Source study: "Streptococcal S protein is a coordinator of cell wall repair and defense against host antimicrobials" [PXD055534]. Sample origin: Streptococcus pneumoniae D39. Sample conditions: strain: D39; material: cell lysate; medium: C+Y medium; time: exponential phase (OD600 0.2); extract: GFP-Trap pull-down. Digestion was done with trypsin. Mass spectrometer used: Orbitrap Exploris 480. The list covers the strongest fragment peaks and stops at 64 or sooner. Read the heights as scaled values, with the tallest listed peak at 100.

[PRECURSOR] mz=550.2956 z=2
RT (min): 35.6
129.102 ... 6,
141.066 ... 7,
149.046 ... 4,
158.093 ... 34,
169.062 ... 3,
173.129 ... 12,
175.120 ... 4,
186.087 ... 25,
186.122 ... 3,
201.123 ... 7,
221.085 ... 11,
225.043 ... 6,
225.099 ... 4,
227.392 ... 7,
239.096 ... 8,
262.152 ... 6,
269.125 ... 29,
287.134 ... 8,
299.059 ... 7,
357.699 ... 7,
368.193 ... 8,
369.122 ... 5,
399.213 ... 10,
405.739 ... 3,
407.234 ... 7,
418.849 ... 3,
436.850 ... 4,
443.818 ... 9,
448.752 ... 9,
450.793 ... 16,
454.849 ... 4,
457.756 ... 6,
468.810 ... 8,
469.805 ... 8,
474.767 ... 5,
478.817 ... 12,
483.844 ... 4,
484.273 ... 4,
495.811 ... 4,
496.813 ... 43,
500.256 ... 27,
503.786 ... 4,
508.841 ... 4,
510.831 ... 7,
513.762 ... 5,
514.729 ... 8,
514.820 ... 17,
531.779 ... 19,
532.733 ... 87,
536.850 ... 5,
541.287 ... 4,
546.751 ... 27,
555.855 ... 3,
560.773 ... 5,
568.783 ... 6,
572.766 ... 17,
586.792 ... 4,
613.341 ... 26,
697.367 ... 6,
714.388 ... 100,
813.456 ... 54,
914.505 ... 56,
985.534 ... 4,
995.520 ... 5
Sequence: NATVTLTHSR
Conf.: 99%
Other contenders: nothing close
Modifications: none
Precursor error: -1.4 ppm
Intensity explained: 53%
Backbone bonds with an ion: 9 of 9
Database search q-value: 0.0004
Source protein: Bifunctional protein FolD (folD, Q04L84)
Location: 182-191
Order taken from the database: none
Explained peaks: y6 = 714.388, y8 = 914.505, y7 = 813.456, a2 = 158.093, b3-H2O = 269.125, y4 = 500.256, y5 = 613.341, b2 = 186.087, int(TV-CO) = 173.129, y3 = 399.213, y8-H2O^2 = 448.752, b3 = 287.134, b4-H2O = 368.193, int(TV) = 201.123, y7^2 = 407.234, y6^2 = 357.699, y6-NH3 = 697.367, y2 = 262.152, y8^2 = 457.756, y9-H2O^2 = 484.273, y1 = 175.120, int(HS) = 225.099, p-H2O^2 = 541.287, y9 = 985.534, b2-NH3 = 169.062